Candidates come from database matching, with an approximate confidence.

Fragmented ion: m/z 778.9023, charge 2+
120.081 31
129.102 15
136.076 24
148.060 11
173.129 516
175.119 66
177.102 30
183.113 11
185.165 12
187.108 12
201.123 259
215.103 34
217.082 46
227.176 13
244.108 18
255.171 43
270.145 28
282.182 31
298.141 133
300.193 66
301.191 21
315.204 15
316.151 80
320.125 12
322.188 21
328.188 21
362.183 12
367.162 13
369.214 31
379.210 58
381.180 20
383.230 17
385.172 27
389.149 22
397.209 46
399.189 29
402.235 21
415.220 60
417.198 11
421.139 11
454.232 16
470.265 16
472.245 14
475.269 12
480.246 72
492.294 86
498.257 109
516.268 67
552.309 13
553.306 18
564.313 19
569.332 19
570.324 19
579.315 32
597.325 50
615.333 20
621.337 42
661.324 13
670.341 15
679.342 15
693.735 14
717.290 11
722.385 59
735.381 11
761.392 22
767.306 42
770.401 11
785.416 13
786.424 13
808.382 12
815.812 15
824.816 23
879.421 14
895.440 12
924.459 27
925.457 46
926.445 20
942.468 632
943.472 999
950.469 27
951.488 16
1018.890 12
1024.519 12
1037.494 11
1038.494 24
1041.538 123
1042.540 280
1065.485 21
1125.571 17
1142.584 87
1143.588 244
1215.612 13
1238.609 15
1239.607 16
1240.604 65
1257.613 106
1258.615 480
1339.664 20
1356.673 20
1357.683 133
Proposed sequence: SLVDTVYGTELGFR
P(correct): 99%
Molecular formula: C70H109N17O23
Monoisotopic mass: 1555.7882 Da
Mass error: +1.2 ppm
Matched intensity: 48%
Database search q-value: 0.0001
Precursor neutral mass: 1555.790 Da
Ions assigned: 120.081 (imm(F)), 136.076 (imm(Y)), 173.129 (a2), 175.119 (y1), 183.113 (b2-H2O), 187.108 (int. VD-CO), 201.123 (b2), 215.103 (int. VD), 217.082 (int. DT), 282.182 (b3-H2O), 298.141 (int. VDT-H2O), 300.193 (b3), 316.151 (int. VDT), 322.188 (y2), 328.188 (int. LVD), 362.183 (y3-NH3), 379.210 (y3), 397.209 (b4-H2O), 415.220 (b4), 475.269 (y4-NH3), 492.294 (y4), 498.257 (b5-H2O), 516.268 (b5), 597.325 (b6-H2O), 615.333 (b6), 621.337 (y5), 722.385 (y6), 735.381 (y13++), 761.392 (y7-H2O), 924.459 (y8-H2O), 942.468 (y8), 1024.519 (y9-NH3), 1041.538 (y9), 1142.584 (y10), 1239.607 (y11-H2O), 1257.613 (y11), 1339.664 (y12-NH3), 1356.673 (y12)

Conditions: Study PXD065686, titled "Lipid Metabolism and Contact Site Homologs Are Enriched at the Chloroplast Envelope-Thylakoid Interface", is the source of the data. The sample was sourced from Lathyrus oleraceus. Sample details: material: chloroplast membrane fraction; extract: sucrose gradient membrane fraction, in-gel tryptic digest. Enzymatic digestion was performed using trypsin. Recorded on Orbitrap Eclipse.